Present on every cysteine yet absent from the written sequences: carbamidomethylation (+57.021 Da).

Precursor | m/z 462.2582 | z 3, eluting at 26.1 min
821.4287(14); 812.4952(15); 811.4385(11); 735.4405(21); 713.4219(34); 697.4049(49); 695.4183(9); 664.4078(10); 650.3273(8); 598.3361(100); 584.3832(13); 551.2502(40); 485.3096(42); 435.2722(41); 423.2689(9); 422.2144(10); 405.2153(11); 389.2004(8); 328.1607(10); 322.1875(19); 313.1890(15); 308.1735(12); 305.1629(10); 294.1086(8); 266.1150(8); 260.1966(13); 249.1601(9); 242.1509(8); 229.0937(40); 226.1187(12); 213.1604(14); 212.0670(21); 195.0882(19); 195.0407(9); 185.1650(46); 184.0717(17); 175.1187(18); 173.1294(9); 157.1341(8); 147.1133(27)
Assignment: GHINEVAIQYIK
Posterior probability: 0.99
Competing matches: none in contention
Calculated mass: 1383.7510 Da | Error: +1.2 ppm | Explained intensity: 23% | Bond coverage: 8 of 11 | Precursor neutral mass: 1383.753 Da
Marked peaks:
821.4287(14) = ?; 812.4952(15) = ?; 811.4385(11) = ?; 735.4405(21) = y6; 713.4219(34) = ?; 697.4049(49) = ?; 695.4183(9) = ?; 664.4078(10) = y5; 650.3273(8) = b6; 598.3361(100) = ?; 584.3832(13) = ?; 551.2502(40) = b5; 485.3096(42) = ?; 435.2722(41) = ?; 423.2689(9) = ?; 422.2144(10) = b4; 405.2153(11) = internal IQY; 389.2004(8) = ?; 328.1607(10) = ?; 322.1875(19) = ?; 313.1890(15) = internal AIQ; 308.1735(12) = b3; 305.1629(10) = ?; 294.1086(8) = ?; 266.1150(8) = ?; 260.1966(13) = y2; 249.1601(9) = ?; 242.1509(8) = ?; 229.0937(40) = ?; 226.1187(12) = ?; 213.1604(14) = ?; 212.0670(21) = ?; 195.0882(19) = b2; 195.0407(9) = ?; 185.1650(46) = ?; 184.0717(17) = ?; 175.1187(18) = ?; 173.1294(9) = ?; 157.1341(8) = ?; 147.1133(27) = y1

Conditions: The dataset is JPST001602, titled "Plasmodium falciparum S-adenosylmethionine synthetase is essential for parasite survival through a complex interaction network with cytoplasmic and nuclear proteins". Sample conditions: organism: Plasmodium falciparum; strain: NF54; extract: streptavidin pull-down of biotinylated proteins; method: nanoLC-MS/MS Orbitrap Exploris 480 DDA positive mode. Cleaved with trypsin. Precursor fragmentation: HCD.